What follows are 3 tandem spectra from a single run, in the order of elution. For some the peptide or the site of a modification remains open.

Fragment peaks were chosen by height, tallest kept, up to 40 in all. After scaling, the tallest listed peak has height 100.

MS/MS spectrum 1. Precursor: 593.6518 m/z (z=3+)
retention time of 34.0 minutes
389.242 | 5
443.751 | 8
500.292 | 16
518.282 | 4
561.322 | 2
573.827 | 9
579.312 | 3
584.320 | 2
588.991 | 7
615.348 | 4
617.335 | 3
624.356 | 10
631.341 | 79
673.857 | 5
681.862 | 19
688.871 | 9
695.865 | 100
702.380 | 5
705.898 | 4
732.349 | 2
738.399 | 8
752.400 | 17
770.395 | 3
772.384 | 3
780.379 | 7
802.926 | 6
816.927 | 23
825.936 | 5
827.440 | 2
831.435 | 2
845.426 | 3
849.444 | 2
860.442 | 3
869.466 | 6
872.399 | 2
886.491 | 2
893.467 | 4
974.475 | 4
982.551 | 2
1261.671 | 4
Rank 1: [+27.9949]-RRPYSVVLFDEIEK
Assignment confidence: 35%
Alternative assignments: anything else, 65%
Fragment ions:
389.242: y3
443.751: b7²⁺
500.292: b8²⁺
518.282: y4
573.827: b9²⁺
631.341: b10²⁺
695.865: b11²⁺
752.400: b12²⁺
770.395: b6-NH3
780.379: y6
816.927: b13²⁺
869.466: b7-NH3
886.491: b7
893.467: y7
982.551: b8-NH3
1261.671: b10

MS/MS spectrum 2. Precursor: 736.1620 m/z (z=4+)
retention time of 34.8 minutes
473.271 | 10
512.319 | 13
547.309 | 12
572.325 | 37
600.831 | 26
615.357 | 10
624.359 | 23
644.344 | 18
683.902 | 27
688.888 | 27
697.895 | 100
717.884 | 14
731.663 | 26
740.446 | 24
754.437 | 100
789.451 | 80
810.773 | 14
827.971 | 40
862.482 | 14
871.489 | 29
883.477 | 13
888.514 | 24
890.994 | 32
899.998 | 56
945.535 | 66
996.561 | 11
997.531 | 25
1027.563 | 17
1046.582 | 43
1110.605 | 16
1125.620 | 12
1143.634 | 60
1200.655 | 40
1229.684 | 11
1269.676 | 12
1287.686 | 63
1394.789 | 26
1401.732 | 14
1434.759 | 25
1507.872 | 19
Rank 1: VGLKNPNRPIASFIFSGPTGVGK[+57.0215]SELAK
Assignment confidence: 35%
Alternative assignments: anything else, 65%
Fragment ions:
473.271: y9²⁺
512.319: b5
547.309: y5
572.325: y11²⁺
600.831: y12²⁺
615.357: b12-H2O²⁺
624.359: b12²⁺
644.344: y13²⁺
688.888: b13-H2O²⁺
697.895: b13²⁺
717.884: y14²⁺
731.663: precursor-H2O⁴⁺
754.437: b14²⁺
789.451: y7
810.773: y23³⁺
827.971: b15²⁺
862.482: b8-NH3
871.489: b16²⁺
888.514: y8
890.994: b17-H2O²⁺
899.998: b17²⁺
945.535: y9
1027.563: b20²⁺
1046.582: y10
1125.620: y11-H2O
1143.634: y11
1200.655: y12
1269.676: y13-H2O
1287.686: y13
1394.789: b13
1434.759: y14
1507.872: b14

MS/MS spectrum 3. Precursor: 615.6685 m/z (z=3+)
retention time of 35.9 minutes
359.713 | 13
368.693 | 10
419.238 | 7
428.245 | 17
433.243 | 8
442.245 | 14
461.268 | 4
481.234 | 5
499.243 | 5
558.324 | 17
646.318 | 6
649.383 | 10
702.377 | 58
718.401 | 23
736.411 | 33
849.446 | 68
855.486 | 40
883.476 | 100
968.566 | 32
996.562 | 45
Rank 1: PNRPIASFIFSGPTGVGK
Assignment confidence: 90%
Alternative assignments: none
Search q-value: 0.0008 | Residues the ladder does not order: P1-A6, S11-G12, T14-K18
Fragment ions:
433.243: b8-H2O²⁺
442.245: b8²⁺
461.268: y5
558.324: y6
649.383: b6
702.377: y8
718.401: b7-H2O
736.411: b7
849.446: y9
855.486: a8
883.476: b8
968.566: a9
996.562: b9

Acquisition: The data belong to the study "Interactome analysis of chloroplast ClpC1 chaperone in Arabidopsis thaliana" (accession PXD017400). Sample from Arabidopsis thaliana. The sample: material: rosette leaf, StrepTactin affinity eluate. The enzyme used for digestion was trypsin. Note that the instrument was Q Exactive.